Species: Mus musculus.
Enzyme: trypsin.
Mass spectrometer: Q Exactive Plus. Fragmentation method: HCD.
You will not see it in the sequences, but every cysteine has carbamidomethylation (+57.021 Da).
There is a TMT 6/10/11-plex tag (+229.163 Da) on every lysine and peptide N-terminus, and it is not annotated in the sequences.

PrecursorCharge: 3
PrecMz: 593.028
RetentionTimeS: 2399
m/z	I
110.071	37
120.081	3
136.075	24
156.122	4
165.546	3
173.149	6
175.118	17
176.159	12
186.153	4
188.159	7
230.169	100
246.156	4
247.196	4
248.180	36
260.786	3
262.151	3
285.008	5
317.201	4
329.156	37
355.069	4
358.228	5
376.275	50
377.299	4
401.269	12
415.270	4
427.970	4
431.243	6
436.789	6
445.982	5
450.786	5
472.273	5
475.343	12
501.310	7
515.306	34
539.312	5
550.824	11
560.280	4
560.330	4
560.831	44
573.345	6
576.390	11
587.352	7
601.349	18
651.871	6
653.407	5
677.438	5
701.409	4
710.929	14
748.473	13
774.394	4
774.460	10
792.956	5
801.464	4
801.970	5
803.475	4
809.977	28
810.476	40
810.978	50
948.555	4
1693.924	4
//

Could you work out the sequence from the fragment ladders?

With a charge of 3+, the precursor at m/z 593.028 amounts to 1776.062 Da as a neutral molecule.

y ions read from the C-terminal end; the starting point is water plus a proton (19.018):
y1 376.275: +357.257 = K(+229.16)
y2 475.343: +99.068 = V
y3 576.390: +101.047 = T
y4 677.438: +101.048 = T
y5 748.473: +71.035 = A
y7 948.555: +200.082 = a gap that could be A + E
MH+ minus the last y ion: 828.51 = an unresolved gap

b ladder, starting at 1.007 for a proton, read from the N-terminus:
b1 358.228: +357.221 = Q with the terminal +229.16
b2 472.273: +114.045 = N

Joining the ladders at b 472.273 and y 948.555: 357.25 = K(+229.16)

Sequence with mass gaps: QNK[200.082 Da]ATTVK.

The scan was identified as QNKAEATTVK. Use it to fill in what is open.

The gap of 200.082 is AE, calculated 200.080.
Total: 1776.071 Da calculated, 1776.062 Da from the precursor.

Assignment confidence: 99%
Fragment ions:
376.275  y_1
475.343  y_2
576.390  y_3
677.438  y_4
748.473  y_5
948.555  y_7
653.407  y_8(2+)
358.228  b_1
472.273  b_2
415.270  b_3(2+)
450.786  b_4(2+)
515.306  b_5(2+)
550.824  b_6(2+)
601.349  b_7(2+)
651.871  b_8(2+)
701.409  b_9(2+)
587.352  parent-NH3(3+)
230.169  whole tag